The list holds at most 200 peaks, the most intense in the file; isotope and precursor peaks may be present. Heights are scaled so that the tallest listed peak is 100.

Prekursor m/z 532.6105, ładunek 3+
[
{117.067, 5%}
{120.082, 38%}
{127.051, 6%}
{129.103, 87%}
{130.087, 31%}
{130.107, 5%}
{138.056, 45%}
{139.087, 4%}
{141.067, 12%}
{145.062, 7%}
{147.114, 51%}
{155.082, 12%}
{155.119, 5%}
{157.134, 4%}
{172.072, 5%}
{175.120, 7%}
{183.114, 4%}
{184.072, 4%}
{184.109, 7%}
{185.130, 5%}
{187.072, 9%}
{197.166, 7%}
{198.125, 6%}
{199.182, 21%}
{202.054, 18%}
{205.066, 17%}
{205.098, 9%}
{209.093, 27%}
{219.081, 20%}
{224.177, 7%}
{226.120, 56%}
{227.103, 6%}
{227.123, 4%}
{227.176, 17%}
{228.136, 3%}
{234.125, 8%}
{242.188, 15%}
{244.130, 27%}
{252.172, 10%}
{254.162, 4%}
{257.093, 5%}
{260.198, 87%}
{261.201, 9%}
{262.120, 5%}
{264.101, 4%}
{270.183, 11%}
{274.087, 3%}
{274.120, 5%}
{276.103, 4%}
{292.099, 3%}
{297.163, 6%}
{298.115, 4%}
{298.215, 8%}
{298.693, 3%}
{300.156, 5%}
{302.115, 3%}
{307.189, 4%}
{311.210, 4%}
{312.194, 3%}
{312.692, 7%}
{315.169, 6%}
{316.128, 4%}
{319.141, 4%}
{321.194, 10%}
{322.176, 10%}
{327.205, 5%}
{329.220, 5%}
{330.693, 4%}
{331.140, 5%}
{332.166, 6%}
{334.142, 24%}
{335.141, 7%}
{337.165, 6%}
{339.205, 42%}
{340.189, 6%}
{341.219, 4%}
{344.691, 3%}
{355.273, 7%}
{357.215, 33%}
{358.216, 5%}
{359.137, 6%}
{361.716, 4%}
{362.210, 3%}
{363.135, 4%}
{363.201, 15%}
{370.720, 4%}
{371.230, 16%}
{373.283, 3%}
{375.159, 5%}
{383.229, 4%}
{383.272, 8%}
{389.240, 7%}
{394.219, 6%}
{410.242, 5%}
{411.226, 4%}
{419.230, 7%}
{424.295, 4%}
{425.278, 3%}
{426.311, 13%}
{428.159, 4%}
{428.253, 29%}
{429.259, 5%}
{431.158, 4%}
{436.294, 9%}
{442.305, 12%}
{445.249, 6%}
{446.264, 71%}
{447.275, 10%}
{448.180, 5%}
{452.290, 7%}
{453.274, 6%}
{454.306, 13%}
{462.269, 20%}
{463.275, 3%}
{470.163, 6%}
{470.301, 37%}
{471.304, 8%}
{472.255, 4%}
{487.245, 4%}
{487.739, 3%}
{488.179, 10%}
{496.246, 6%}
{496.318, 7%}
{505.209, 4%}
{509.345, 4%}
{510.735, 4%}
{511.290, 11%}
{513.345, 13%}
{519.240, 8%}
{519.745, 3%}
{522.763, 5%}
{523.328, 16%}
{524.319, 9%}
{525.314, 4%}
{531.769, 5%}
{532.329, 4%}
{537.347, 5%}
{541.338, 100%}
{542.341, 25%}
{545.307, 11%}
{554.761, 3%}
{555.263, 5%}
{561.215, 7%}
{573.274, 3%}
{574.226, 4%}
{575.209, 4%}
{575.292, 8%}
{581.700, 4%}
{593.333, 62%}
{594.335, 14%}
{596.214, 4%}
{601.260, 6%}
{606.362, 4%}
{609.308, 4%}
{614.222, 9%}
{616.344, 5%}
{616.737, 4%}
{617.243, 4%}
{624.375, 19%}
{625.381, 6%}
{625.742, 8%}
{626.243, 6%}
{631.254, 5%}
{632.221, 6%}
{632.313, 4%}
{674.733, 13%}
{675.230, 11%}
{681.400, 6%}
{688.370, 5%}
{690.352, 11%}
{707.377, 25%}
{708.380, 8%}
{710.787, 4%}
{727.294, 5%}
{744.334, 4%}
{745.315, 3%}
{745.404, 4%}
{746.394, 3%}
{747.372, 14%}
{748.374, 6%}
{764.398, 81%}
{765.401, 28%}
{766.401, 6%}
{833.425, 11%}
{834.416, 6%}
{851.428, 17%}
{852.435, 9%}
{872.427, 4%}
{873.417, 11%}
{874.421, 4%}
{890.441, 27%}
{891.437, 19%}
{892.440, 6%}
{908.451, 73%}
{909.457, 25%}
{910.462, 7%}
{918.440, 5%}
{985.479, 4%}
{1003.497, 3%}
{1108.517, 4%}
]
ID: DKLLAM[+15.9949]GSGNFGEIK
P(correct): 99%
Modifications: oxidation on M6
Formula: C69H114N18O23S
Theoretical neutral mass: 1594.8025 Da
Bonds covered: 13 of 14
From protein: Transcription factor SOX-5 (SOX5, P35711)
Order taken from the database: D1-K2
Interpreted peaks:
541.338: b5
260.198: y2
129.103: y1-18
764.398: y7
908.451: y9
446.264: y4
593.333: y5
226.120: b2-18
147.114: y1
339.205: b3-18
120.082: immonium F
470.301: b4
357.215: b3
130.087: y1-17
428.253: y4-18
765.401: y7+i
244.130: b2
890.441: y9-18
707.377: y6
909.457: y9+i
542.341: b5+i
334.142: int. FGE
199.182: int. LL-28
219.081: int. AM[+15.9949]
891.437: y9-18+i
624.375: b6-64
205.066: int. M[+15.9949]G
851.428: y8
227.176: int. LL
371.230: y3-18
523.328: b5-18
242.188: y2-18
594.335: y5+i
747.372: y7-17
513.345: a5
426.311: int. KLLA
442.305: a4
690.352: y6-17
833.425: y8-18
187.072: int. GE
261.201: y2+i
852.435: y8+i
205.098: int. FG
708.380: y6+i
519.240: y10-18^2
298.215: int. LLA
234.125: int. NF-28
471.304: b4+i
389.240: y3
910.462: y9+2i
452.290: b4-18
355.273: int. KLL
145.062: int. GS
892.440: y9-18+2i
766.401: y7+2i
332.166: int. LAM[+15.9949]
625.381: b6-64+i
453.274: b4-17
748.374: y7-17+i
681.400: b7-64
340.189: b3-17
445.249: int. LLAM[+15.9949]
227.103: b2-17
127.051: int. GS-18
358.216: b3+i
329.220: a3
300.156: int. GEI
185.130: int. LA
172.072: int. GN
429.259: y4-18+i
262.120: int. NF
688.370: b6
117.067: int. GS-28
130.107: y1-18+i
555.263: y11-18^2+i
319.141: int. GNF
276.103: int. AM[+15.9949]G
157.134: int. LA-28
985.479: b10-18
363.135: int. AM[+15.9949]GS
227.123: b2-18+i
1108.517: y11-18
316.128: int. GSGN
872.427: b9-17
1003.497: b10
554.761: y11-18^2
344.691: b6^2
292.099: int. M[+15.9949]GS
274.087: int. M[+15.9949]GS-18
746.394: y7-18
519.745: y10-18^2+i

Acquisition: Derived from Homo sapiens. Protease for the digest: trypsin. These are HCD spectra.